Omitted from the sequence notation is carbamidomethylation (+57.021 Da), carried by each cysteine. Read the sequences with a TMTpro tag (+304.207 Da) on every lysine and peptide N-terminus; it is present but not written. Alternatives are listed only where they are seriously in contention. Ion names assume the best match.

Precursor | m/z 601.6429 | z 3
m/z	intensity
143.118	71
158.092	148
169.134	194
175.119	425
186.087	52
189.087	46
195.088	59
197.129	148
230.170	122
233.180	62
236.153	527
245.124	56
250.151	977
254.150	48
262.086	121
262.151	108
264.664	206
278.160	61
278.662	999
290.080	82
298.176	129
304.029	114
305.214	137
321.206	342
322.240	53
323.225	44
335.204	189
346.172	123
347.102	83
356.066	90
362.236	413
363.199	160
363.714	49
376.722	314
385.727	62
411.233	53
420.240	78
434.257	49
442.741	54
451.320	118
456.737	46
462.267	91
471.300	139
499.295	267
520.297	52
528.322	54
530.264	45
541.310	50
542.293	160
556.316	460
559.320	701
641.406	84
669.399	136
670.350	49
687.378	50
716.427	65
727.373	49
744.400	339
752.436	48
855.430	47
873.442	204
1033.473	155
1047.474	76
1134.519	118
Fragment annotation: {"175.12": "y_1 +R", "262.15": "y_2 +S", "363.20": "y_3 +T", "462.27": "y_4 +V", "559.32": "y_5 +P", "687.38": "y_6 +Q", "744.40": "y_7 +G", "873.44": "y_8 +E", "1033.47": "y_9 +C", "1134.52": "y_10 +T", "362.24": "b_1 +G", "499.30": "b_2 +H", "250.15": "b_2++", "556.32": "b_3 +G", "278.66": "b_3++", "669.40": "b_4 +L", "335.20": "b_4++", "385.73": "b_5++ +T", "530.26": "b_7++ +CE", "158.09": "y_1-NH3", "245.12": "y_2-NH3", "346.17": "y_3-NH3", "541.31": "y_5-H2O", "542.29": "y_5-NH3", "670.35": "y_6-NH3", "727.37": "y_7-NH3", "855.43": "y_8-H2O", "752.44": "b_5-H2O", "376.72": "b_5-H2O++", "456.74": "b_6-H2O++", "471.30": "a_2", "528.32": "a_3", "641.41": "a_4", "169.13": "int(PV-CO)", "186.09": "int(GQ)", "189.09": "int(TS)", "195.09": "int(HG)", "197.13": "int(PV)", "262.09": "int(TC)", "290.08": "int(CE)", "298.18": "int(PVT)", "347.10": "int(CEG)", "305.21": "tag ion"}
Best match: GHGLTCEGQPVTSR (99%)
PTMs: only the fixed ones | Precursor mass error: +0.2 ppm | Matched intensity: 78% | Source protein: FGGY carbohydrate kinase domain-containing protein (Fggy, F1LSP9) | Residues: 306-319 | Protein's organism: Rattus norvegicus | Measured neutral mass: 1801.907 Da | Order not shown by the fragments: none

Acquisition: Source organism: Rattus norvegicus. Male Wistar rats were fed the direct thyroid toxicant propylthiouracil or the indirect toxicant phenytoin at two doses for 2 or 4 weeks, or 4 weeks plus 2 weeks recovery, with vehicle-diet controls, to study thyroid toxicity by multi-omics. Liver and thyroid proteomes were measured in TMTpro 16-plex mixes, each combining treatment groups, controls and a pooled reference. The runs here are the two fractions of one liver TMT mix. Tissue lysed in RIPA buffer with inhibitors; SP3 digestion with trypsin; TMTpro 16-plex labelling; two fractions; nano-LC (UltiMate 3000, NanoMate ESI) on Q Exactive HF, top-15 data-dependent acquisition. Sample conditions: strain: Wistar (RjHan:WI), male; material: liver; fraction: 2. Digestion enzyme: trypsin. Instrument: Q Exactive HF; fragmentation: HCD.